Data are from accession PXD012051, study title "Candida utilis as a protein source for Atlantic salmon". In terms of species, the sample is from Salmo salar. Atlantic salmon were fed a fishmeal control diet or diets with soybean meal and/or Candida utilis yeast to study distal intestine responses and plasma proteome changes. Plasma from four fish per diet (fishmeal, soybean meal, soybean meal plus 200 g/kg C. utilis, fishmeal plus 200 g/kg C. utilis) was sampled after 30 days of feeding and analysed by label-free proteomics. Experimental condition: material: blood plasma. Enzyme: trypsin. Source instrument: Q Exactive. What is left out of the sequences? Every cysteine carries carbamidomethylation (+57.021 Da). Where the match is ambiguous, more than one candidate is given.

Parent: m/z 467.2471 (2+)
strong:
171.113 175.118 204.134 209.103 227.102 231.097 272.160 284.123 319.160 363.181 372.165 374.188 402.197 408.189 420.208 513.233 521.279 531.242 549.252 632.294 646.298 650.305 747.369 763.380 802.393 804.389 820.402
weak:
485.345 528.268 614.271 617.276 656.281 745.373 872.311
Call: IGLTETN(+0.98)GK
How sure: very strong
Formula: C39H68N10O16 | Matched intensity: 52% | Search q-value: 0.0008 | Neutral mass: 932.480 Da | Residues the ladder does not order: L3-T4, G8-K9
Fragment matches: b(2)+ = 171.113; y(2)+ = 204.134; int(TE) = 231.097; int(GLT) = 272.160; y(3)+ = 319.160; y(4)-H2O+ = 402.197; y(4)+ = 420.208; y(5)-H2O+ = 531.242; y(5)+ = 549.252; y(7)-H2O+ = 745.373; y(7)+ = 763.380; y(8)-H2O+ = 802.393; y(8)+ = 820.402